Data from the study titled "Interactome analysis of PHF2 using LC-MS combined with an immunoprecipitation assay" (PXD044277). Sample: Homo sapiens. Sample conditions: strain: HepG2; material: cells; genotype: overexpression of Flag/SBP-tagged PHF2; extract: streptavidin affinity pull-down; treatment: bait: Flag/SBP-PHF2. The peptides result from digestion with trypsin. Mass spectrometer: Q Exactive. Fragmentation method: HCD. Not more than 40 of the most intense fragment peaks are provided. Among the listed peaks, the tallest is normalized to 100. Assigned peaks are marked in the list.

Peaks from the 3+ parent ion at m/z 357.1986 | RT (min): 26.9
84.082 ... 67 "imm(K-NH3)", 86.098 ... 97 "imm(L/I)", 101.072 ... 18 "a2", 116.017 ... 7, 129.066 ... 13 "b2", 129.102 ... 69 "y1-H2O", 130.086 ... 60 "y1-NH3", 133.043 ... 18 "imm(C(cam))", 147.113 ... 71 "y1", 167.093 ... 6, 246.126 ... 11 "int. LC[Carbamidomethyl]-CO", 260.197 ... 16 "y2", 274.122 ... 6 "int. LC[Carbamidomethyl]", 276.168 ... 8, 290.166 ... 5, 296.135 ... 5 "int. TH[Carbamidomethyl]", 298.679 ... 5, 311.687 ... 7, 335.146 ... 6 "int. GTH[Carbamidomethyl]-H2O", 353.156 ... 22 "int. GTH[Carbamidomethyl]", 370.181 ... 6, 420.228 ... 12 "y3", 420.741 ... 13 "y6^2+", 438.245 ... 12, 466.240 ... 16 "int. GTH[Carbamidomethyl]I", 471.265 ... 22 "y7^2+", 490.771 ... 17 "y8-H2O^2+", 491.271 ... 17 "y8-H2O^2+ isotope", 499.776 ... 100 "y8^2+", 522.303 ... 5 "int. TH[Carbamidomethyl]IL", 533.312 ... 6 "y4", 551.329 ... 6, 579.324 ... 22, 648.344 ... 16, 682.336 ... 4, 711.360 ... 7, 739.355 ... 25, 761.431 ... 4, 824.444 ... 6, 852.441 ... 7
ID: AGTH[Carbamidomethyl]ILC[Carbamidomethyl]IK
Estimated confidence: more likely than not, 75%
Other contenders: none close